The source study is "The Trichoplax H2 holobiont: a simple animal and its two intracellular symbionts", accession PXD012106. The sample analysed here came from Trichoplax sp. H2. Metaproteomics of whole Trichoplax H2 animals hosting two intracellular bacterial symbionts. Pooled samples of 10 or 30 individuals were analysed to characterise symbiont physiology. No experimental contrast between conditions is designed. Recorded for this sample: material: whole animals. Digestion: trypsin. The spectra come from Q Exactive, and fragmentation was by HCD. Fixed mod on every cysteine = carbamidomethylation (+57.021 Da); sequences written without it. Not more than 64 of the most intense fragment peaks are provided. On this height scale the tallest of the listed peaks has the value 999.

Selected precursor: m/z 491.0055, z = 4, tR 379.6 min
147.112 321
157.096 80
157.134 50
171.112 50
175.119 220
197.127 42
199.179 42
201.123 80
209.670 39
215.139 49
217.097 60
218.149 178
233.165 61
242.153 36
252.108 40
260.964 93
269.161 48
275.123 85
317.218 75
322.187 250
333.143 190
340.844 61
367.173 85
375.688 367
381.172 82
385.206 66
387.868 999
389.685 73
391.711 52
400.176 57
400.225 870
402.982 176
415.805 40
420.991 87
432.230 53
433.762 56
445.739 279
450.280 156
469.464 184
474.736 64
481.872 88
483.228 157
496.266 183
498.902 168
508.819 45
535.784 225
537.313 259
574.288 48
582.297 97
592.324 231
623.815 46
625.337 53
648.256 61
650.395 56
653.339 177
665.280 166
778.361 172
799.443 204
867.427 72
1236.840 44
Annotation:
m/z 147.112: y1 +K
m/z 218.149: y2 +A
m/z 317.218: y3 +V
m/z 799.443: y7
m/z 400.225: y7 2+
m/z 535.784: y10 2+ +GVD
m/z 592.324: y11 2+ +L
m/z 665.280: b5
m/z 333.143: b5 2+
m/z 778.361: b6 +I
m/z 389.685: b6 2+
m/z 474.736: b8 2+ +LG
m/z 201.123: y2-NH3
m/z 391.711: y7-NH3 2+
m/z 648.256: b5-NH3
m/z 385.206: int LGVD
m/z 483.228: int DPNR
m/z 582.297: int PNRDV
m/z 653.339: int PNRDVA
Candidate: FNHHEILGVDPNRDVAK
Est. probability: 99%
Not ruled out: none
Modifications: none
Intensity explained: 41%
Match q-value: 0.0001
Protein: Uncharacterized protein (TRIADDRAFT_63461, B3RIV0)
Residues whose order the peaks leave open: F1-E5, V9-D10, P11-D14